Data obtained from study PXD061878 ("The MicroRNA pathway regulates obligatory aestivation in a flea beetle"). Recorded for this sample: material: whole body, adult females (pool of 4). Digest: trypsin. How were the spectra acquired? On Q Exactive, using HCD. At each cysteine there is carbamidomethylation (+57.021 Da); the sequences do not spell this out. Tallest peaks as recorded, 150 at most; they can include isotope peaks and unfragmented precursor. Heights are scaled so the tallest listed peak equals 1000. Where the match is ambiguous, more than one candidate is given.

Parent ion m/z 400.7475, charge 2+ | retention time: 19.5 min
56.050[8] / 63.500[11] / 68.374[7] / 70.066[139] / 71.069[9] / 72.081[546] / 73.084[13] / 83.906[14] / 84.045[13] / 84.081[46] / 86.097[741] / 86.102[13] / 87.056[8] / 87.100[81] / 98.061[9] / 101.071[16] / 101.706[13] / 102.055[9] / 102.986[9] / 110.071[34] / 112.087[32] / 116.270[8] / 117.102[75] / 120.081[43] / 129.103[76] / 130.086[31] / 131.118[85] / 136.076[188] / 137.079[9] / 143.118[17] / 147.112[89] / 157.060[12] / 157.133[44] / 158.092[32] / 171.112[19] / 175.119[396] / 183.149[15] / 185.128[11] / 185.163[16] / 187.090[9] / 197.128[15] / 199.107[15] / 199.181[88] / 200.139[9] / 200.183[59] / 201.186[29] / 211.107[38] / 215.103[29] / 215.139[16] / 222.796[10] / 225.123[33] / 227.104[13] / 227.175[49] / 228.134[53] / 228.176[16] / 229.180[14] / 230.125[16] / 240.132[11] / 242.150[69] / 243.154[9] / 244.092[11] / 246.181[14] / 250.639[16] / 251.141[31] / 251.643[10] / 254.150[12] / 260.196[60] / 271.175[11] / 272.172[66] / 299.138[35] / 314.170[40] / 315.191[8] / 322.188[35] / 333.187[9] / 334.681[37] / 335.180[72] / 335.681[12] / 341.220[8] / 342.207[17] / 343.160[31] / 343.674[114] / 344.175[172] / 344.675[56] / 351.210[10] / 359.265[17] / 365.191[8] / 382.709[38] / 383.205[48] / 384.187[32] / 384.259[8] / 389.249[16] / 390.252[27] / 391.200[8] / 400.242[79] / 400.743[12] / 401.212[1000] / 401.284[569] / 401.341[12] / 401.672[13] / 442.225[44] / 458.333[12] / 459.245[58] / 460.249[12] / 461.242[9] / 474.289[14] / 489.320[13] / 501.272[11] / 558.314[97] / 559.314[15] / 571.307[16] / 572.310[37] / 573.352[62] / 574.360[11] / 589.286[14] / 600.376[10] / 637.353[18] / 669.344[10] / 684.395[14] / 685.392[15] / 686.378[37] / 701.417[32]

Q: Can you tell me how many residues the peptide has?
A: 7 residues in total.

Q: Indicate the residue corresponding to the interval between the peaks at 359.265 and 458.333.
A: The two peaks differ by 99.068; this matches valine (V), residue mass 99.068.

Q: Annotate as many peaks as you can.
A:
| m/z | ion |
|---|---|
| 147.112 | y1 |
| 260.196 | y2 |
| 359.265 | y3 |
| 458.333 | y4 |
| 573.352 | y5 |
| 701.417 | y6 |
| 351.210 | y6++ |
| 228.134 | b2 |
| 343.160 | b3 |
| 442.225 | b4 |
| 129.103 | y1-H2O |
| 130.086 | y1-NH3 |
| 684.395 | y6-NH3 |
| 342.207 | y6-H2O++ |
| 211.107 | b2-NH3 |
| 637.353 | b6-NH3 |
| 200.139 | a2 |
| 400.743 | parent++ |
| 314.170 | internal DVV |
| 72.081 | V immonium |
| 84.045 | Q-NH3 immonium |
| 84.081 | K-NH3 immonium |
| 86.097 | L/I immonium |
| 101.071 | Q immonium |
| 73.084 | V immonium isotope |
| 87.100 | L/I immonium isotope |
| 574.360 | y5 isotope |

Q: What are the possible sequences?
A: VQDVVIK
Match confidence: confident

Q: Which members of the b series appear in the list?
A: b2, b3 and b4.

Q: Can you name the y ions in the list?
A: y1, y2, y3, y4, y5 and y6.

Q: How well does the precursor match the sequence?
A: The theoretical m/z is 400.7475, which gives an error of +0.1 ppm.

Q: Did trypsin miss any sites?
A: No missed cleavages.